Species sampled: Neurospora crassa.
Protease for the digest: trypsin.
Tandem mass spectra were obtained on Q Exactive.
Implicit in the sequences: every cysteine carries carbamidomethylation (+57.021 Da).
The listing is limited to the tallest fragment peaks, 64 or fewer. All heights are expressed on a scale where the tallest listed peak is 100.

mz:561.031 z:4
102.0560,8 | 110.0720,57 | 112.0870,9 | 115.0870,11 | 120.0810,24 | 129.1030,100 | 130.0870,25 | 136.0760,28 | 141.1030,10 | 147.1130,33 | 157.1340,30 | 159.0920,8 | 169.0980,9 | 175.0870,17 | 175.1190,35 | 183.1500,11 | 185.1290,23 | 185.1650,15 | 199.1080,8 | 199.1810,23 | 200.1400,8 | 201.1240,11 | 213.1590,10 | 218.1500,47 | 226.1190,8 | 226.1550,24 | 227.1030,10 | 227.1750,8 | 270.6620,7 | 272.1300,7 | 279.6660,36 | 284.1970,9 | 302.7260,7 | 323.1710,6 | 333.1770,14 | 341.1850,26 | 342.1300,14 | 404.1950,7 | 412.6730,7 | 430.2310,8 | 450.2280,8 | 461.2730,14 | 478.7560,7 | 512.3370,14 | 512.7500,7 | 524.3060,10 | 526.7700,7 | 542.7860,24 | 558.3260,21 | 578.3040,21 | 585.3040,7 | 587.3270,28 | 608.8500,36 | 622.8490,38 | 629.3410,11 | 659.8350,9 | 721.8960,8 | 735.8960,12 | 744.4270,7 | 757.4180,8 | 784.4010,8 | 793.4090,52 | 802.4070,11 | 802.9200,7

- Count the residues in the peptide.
  20 amino acid residues.

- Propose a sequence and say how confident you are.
  LIANRPRPEGS[+79.9663]APEDPKDAK 99%

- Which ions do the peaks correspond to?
  imm(E) = 102.0560 | imm(R-NH3) = 112.0870 | y1-H2O = 129.1030 | y1-NH3 = 130.0870 | y1 = 147.1130 | a2 = 199.1810 | y2-H2O = 200.1400 | y2-NH3 = 201.1240 | y2 = 218.1500 | b2 = 227.1750 | y5-H2O++ = 270.6620 | y5++ = 279.6660 | y3 = 333.1770 | int(DPK) = 341.1850 | int(PED) = 342.1300 | y8++ = 450.2280 | y4 = 461.2730 | b9++ = 524.3060 | y5 = 558.3260 | b11-H3PO4++ = 587.3270 | b12-H3PO4++ = 622.8490 | b14-H3PO4++ = 735.8960 | b15-H3PO4++ = 793.4090

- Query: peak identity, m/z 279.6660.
  Peak at m/z 279.6660, assigned y5++: the last 5 residues (PKDAK), charge 2+.

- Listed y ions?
  y1, y2, y3, y4, y5 and y8.

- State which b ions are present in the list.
  b2 and b9.

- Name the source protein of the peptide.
  Methylenetetrahydrofolate dehydrogenase [NAD(+)] (NCU00963, V5IRP0), residues 314 to 333.